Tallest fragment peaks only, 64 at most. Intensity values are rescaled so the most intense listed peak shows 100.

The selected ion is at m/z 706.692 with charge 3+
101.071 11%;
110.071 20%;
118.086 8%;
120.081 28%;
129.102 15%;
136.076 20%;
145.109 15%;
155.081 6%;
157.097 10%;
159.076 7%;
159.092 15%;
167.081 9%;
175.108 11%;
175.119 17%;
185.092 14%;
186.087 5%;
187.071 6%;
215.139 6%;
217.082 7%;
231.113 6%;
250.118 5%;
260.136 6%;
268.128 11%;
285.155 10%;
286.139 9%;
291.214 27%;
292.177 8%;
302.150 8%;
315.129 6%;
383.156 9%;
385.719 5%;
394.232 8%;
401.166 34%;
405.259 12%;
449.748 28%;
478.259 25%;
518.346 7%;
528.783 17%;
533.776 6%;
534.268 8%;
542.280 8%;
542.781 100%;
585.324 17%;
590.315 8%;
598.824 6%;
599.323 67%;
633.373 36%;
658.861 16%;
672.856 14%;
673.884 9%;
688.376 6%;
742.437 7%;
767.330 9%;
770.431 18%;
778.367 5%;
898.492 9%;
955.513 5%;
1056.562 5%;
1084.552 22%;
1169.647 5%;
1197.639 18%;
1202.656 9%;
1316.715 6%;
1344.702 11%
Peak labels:
- b8++, 542.781
- b9++, 599.323
- b4+, 633.373
- int. PSTD, 401.166
- b6++, 449.748
- imm(F), 120.081
- b7++, 478.259
- b8+, 1084.552
- imm(H), 110.071
- b9+, 1197.639
- b5+, 770.431
- whole tag, 145.109
- int. PS, 185.092
- b10++, 672.856
- b2+, 405.259
- y2+, 175.108
- imm(Q), 101.071
- b10+, 1344.702
- y3-H2O+, 285.155
- y2-H2O+, 157.097
- y3-NH3+, 286.139
- int. PS-H2O, 167.081
- b6+, 898.492
- b1+, 292.177
- b8-NH3++, 534.268
- b9-H2O++, 590.315
- y1+, 118.086
- int. TD, 217.082
- b3+, 518.346
- int. GE-CO, 159.076
- a5+, 742.437
- b8-H2O++, 533.776
- int. QGE, 315.129
- int. GE, 187.071
- a10+, 1316.715
- b7+, 955.513
- b5++, 385.719
- int. QG, 186.087
- a8+, 1056.562
- a9+, 1169.647
Interpretation: [iTRAQ4plex]-FLLDHQGELFPSTDAQGV
Certainty: 99%
Other contenders: nothing close
Theoretical neutral mass: 2117.0551 Da
Taxon: Mus musculus

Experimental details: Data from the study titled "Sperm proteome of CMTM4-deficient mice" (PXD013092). Organism of origin: Mus musculus. Recorded for this sample: material: sperm; itraq mix: Cmtm4 knockout and wild type. Digested with trypsin. Instrument for these spectra: Q Exactive.